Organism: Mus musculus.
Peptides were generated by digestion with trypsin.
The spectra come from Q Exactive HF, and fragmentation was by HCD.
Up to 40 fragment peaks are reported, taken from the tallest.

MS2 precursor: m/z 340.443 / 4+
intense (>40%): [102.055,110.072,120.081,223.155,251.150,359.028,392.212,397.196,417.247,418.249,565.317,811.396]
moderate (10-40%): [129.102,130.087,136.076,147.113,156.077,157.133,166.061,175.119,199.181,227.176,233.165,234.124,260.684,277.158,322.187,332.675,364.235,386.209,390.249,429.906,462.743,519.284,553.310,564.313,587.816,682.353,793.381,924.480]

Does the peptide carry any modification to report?
No modifications to list.

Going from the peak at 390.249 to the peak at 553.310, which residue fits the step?
The step is 163.061; tyrosine (Y) has residue mass 163.063 and matches it.

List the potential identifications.
ALHLLEEYRSK
Confidence in the match: 0.99
Competing matches: none found

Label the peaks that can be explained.
LH internal at 251.150; Imm-H at 110.072; y9^3 at 392.212; y6 at 811.396; y6-H2O^2 at 397.196; Imm-E at 102.055; LH-CO internal at 223.155; y4^2 at 277.158; y5 at 682.353; y4 at 553.310; LL-CO internal at 199.181; Imm-Y at 136.076; y1-H2O at 129.102; LHL internal at 364.235; b3 at 322.187; y7^2 at 462.743; y8^2 at 519.284; y7 at 924.480; y3 at 390.249; y5-H2O^2 at 332.675; y1 at 147.113; y1-NH3 at 130.087; y10^3 at 429.906; LL internal at 227.176; y6-H2O at 793.381; y9^2 at 587.816; a2 at 157.133